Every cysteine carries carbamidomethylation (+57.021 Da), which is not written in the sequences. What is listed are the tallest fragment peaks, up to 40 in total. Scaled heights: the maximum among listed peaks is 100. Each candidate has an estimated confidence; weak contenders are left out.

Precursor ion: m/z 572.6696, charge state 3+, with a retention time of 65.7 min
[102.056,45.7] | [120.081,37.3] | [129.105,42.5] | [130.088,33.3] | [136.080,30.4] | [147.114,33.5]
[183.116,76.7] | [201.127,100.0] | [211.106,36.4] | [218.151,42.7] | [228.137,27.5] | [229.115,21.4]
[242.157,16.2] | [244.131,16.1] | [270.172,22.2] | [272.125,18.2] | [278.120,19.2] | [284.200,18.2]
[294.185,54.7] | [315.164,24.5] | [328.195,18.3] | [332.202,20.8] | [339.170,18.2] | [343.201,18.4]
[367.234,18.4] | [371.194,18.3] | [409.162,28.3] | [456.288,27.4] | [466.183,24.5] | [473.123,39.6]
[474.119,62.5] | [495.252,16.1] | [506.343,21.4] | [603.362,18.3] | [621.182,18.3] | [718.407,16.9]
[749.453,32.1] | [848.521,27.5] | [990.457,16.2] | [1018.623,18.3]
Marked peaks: 147.114 = y1 | 294.185 = y2 | 506.343 = y4 | 749.453 = y6 | 848.521 = y7 | 1018.623 = y9 | 229.115 = b2 | 130.088 = y1-NH3 | 211.106 = b2-H2O | 102.056 = a1 | 201.127 = a2 | 120.081 = immonium F
Proposed peptides: {"EVEVQLGIVKDVLFK": "almost certain, 99%"}
Precursor error: +0.0 ppm
Explained intensity: 39%
Bonds covered: 7 of 14
Neutral mass: 1714.987 Da
Order taken from the database: E1-V2, E3-L6, G7-I8, K10-D11, V12-L13

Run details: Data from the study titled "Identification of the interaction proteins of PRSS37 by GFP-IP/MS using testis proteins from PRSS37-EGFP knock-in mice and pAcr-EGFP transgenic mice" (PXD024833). Sample species: Mus musculus. Recorded for this sample: material: testis; genotype: pAcr-EGFP transgenic; extract: anti-GFP immunoprecipitation. Digestion: trypsin. Spectrometer: TripleTOF 5600.